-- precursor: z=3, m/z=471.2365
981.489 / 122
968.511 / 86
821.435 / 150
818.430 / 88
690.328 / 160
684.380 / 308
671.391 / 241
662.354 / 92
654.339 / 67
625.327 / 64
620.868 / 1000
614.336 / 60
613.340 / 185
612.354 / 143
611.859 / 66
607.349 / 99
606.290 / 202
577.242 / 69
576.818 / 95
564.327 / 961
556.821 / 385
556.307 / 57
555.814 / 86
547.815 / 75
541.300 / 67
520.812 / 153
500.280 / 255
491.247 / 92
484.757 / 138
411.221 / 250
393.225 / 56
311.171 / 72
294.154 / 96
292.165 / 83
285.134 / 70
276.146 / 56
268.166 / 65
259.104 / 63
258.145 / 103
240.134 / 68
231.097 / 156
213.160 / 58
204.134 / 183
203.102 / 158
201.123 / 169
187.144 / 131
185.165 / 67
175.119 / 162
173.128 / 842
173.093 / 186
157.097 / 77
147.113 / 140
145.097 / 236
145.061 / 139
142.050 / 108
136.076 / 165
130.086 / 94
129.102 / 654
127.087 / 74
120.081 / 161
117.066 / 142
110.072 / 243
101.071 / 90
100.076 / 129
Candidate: TVTEYKIEEDGK
Estimated confidence: secure, 99%
Mods: none; Formula: C61H98N14O24; Protein's organism: Mus musculus; Order taken from the database: T1-V2, T3-E4, E8-D10
Fragment annotation:
981.489 / 122 <y8>
968.511 / 86 <?>
821.435 / 150 <?>
818.430 / 88 <y7>
690.328 / 160 <y6>
684.380 / 308 <?>
671.391 / 241 <?>
662.354 / 92 <?>
654.339 / 67 <?>
625.327 / 64 <?>
620.868 / 1000 <?>
614.336 / 60 <?>
613.340 / 185 <?>
612.354 / 143 <?>
611.859 / 66 <?>
607.349 / 99 <?>
606.290 / 202 <y10++>
577.242 / 69 <y5>
576.818 / 95 <?>
564.327 / 961 <?>
556.821 / 385 <?>
556.307 / 57 <?>
555.814 / 86 <?>
547.815 / 75 <?>
541.300 / 67 <?>
520.812 / 153 <?>
500.280 / 255 <?>
491.247 / 92 <y8++>
484.757 / 138 <?>
411.221 / 250 <?>
393.225 / 56 <?>
311.171 / 72 <?>
294.154 / 96 <?>
292.165 / 83 <?>
285.134 / 70 <?>
276.146 / 56 <?>
268.166 / 65 <?>
259.104 / 63 <?>
258.145 / 103 <?>
240.134 / 68 <?>
231.097 / 156 <?>
213.160 / 58 <?>
204.134 / 183 <y2>
203.102 / 158 <?>
201.123 / 169 <b2>
187.144 / 131 <?>
185.165 / 67 <?>
175.119 / 162 <?>
173.128 / 842 <a2>
173.093 / 186 <?>
157.097 / 77 <?>
147.113 / 140 <y1>
145.097 / 236 <?>
145.061 / 139 <?>
142.050 / 108 <?>
136.076 / 165 <immonium Y>
130.086 / 94 <y1-NH3>
129.102 / 654 <y1-H2O>
127.087 / 74 <?>
120.081 / 161 <?>
117.066 / 142 <?>
110.072 / 243 <?>
101.071 / 90 <?>
100.076 / 129 <?>
Likely co-fragmented peptide: SGNALFHASTLHR (3+, m/z 470.91): b2 145.061, y1 175.119, b3 259.104, y5 613.340, y6 684.380, y7 821.435, y8 968.511

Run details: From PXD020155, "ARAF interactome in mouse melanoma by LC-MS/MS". organism=Mus musculus. The protein sample was treated with trypsin for digestion. Acquired on Q Exactive HF-X with HCD.